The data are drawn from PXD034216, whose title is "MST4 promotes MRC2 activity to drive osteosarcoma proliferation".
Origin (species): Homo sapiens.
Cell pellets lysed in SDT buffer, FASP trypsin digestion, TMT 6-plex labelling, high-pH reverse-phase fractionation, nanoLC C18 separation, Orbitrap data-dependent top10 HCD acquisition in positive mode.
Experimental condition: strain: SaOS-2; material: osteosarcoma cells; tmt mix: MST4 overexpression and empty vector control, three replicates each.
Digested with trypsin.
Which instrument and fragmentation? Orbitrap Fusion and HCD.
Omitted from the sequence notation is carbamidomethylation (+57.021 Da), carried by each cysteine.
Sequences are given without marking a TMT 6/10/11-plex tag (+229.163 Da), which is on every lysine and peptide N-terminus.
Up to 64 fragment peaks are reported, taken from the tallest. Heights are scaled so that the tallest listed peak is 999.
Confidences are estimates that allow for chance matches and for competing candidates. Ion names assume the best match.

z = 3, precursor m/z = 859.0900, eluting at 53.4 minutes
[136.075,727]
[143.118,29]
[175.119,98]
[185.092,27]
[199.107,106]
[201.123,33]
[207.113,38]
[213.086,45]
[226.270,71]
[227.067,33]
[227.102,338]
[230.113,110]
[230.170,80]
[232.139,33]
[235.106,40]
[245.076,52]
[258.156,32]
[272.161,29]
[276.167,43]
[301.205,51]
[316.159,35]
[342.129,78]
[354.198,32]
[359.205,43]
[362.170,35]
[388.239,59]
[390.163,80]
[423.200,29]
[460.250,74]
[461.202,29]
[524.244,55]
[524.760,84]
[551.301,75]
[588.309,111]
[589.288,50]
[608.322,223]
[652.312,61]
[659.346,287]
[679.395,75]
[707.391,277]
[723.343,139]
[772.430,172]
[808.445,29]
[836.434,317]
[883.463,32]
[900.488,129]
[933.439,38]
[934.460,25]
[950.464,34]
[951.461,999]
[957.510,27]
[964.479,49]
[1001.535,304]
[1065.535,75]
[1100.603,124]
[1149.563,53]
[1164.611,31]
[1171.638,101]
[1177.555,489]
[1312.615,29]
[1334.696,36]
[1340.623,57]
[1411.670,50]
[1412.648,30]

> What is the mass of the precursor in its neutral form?
Subtract 1.00728 from the m/z and multiply the result by 3: 2574.248 Da.

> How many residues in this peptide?
Peptide length = 21 residues.

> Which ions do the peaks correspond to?
- y1 +R, 175.119
- y3 +TM(ox), 423.200
- y4 +T, 524.244
- y5 +Q, 652.312
- y6 +A, 723.343
- y6^2, 362.170
- y8 +QL, 964.479
- y9 +T, 1065.535
- y10 +V, 1164.611
- b1 +A, 301.205
- b2 +S, 388.239
- b3 +Y, 551.301
- b4 +G, 608.322
- b5 +V, 707.391
- b6 +E, 836.434
- b7 +D, 951.461
- b9 +PE, 1177.555
- b10 +Y, 1340.623
- b11 +A, 1411.670
- y2-CH4SO, 258.156
- y3-CH4SO, 359.205
- y4-CH4SO, 460.250
- y5-CH4SO, 588.309
- y6-CH4SO, 659.346
- y7-CH4SO, 772.430
- y8-CH4SO, 900.488
- y9-CH4SO, 1001.535
- y9-NH3^2, 524.760
- y10-CH4SO, 1100.603
- y11-CH4SO, 1171.638
- y12-CH4SO, 1334.696
- b7-H2O, 933.439
- a5, 679.395
- a9, 1149.563
- a10, 1312.615
- internal-DP-CO, 185.092
- internal-PE-CO, 199.107
- internal-VT, 201.123
- internal-YA-CO, 207.113
- internal-DP, 213.086
- internal-ED-H2O, 227.067
- internal-PE, 227.102
- internal-TQ, 230.113
- internal-YA, 235.106
- internal-ED, 245.076
- internal-AVT, 272.161
- internal-EDP, 342.129
- internal-PEY, 390.163
- internal-PEYA, 461.202
- Y immonium, 136.075
- tag ion, 230.170

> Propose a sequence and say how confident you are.
1. ASYGVEDPEYAVTQLAQTTM(ox)R	very strong

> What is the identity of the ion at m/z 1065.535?
m/z 1065.535 = y9; the last 9 residues (TQLAQTTMR), charge 1+.

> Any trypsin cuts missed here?
Missed cleavages: none.